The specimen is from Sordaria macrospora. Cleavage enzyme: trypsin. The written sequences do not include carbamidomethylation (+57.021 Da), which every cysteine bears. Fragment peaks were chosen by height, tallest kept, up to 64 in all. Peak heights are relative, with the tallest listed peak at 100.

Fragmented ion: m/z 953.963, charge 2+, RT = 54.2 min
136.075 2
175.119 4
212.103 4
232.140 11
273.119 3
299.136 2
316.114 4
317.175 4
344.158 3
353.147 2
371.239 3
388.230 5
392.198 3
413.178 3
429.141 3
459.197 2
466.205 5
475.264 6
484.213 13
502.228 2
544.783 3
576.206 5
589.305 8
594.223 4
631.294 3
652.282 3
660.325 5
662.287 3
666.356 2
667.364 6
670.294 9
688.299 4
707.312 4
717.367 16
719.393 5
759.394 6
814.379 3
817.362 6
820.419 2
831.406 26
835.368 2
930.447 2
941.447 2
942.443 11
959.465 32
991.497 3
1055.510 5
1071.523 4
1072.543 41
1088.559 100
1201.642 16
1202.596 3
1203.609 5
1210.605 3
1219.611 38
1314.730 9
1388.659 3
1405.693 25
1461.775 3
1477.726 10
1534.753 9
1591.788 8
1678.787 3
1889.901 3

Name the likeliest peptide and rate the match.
{"GTASGGAWFLQNGANSGVGR": "99%"}

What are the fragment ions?
175.119 [y1] | 212.103 [b3-18] | 232.140 [y2] | 273.119 [internal ANS] | 299.136 [b4-18] | 388.230 [y4] | 413.178 [b6-18] | 475.264 [y5] | 484.213 [b7-18] | 502.228 [b7] | 589.305 [y6] | 670.294 [b8-18] | 688.299 [b8] | 717.367 [y8] | 814.379 [y9-17] | 817.362 [b9-18] | 831.406 [y9] | 835.368 [b9] | 930.447 [b10-18] | 941.447 [y10-18] | 942.443 [y10-17] | 959.465 [y10] | 1055.510 [y11-17] | 1072.543 [y11] | 1202.596 [y12-17] | 1203.609 [y12-17 isotope] | 1219.611 [y12] | 1388.659 [y13-17] | 1405.693 [y13]